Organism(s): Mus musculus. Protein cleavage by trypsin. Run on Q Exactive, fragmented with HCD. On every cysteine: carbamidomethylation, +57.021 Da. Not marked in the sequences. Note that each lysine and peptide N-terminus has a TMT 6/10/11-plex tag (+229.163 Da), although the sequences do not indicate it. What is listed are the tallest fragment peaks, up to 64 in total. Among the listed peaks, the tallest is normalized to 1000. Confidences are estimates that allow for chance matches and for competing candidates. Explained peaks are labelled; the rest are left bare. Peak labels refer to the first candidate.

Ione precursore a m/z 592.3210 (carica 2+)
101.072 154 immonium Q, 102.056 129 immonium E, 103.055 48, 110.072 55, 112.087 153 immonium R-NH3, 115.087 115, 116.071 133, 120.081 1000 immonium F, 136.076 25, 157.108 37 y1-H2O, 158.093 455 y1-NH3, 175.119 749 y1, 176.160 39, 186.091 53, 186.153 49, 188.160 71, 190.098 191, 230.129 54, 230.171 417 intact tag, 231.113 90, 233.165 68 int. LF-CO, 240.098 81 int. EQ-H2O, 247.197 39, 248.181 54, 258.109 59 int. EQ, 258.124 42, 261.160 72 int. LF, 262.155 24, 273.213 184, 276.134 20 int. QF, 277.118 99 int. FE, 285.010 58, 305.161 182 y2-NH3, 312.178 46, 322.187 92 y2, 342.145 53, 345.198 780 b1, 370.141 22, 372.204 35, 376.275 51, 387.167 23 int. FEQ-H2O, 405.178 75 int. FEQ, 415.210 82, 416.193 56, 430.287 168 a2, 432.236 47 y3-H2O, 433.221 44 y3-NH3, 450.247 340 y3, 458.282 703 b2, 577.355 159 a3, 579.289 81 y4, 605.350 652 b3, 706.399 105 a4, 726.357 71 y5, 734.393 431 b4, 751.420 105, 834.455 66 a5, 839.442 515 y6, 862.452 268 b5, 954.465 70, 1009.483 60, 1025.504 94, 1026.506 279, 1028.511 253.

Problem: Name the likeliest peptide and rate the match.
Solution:
#1 DLFEQFR | 99%

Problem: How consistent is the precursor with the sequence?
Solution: The calculated value is m/z 592.3191, and the resulting error is +3.2 ppm.